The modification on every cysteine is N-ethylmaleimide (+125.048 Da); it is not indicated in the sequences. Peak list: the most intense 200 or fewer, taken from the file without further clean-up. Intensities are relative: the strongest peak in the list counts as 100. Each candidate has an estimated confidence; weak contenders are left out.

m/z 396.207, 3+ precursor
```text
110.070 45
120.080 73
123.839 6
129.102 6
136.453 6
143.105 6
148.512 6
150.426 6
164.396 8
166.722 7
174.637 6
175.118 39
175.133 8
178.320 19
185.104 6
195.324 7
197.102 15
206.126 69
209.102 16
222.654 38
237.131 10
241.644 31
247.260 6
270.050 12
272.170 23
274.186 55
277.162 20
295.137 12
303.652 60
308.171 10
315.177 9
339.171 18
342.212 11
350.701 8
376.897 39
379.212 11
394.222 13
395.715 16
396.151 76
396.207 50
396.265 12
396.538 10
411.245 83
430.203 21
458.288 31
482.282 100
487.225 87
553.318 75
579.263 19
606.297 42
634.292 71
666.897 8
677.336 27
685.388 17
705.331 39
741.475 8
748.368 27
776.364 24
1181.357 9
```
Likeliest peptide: GRTN(deam)GFAAHVR
Estimated probability: 98%
Alternative assignments: none close
PTMs: deamidation on N4 | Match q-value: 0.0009 | Order not fixed by the main ion series: G1-T3
Fragment matches: 482.282 -> y4; 487.225 -> b5; 411.245 -> y3; 553.318 -> y5; 120.080 -> imm. F; 634.292 -> b6; 206.126 -> y3++; 274.186 -> y2; 396.207 -> precursor+++; 110.070 -> imm. H; 606.297 -> a6; 705.331 -> b7; 175.118 -> y1; 241.644 -> y4++; 748.368 -> a8; 677.336 -> a7; 776.364 -> b8; 430.203 -> b4; 277.162 -> y5++; 209.102 -> int AH; 197.102 -> b2-NH3; 394.222 -> y3-NH3; 379.212 -> y7++; 237.131 -> int HV; 396.538 -> precursor+++ isotope; 308.171 -> int AHV; 315.177 -> b3; 350.701 -> y6++

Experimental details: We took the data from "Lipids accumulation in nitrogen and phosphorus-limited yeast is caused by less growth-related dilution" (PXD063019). The study's record names Yarrowia lipolytica and Rhodotorula toruloides. Recorded for this sample: strain: IFO0880; material: cells; method: label-free data-dependent acquisition, Orbitrap Fusion Lumos. Protease: trypsin. Fragmentation = HCD.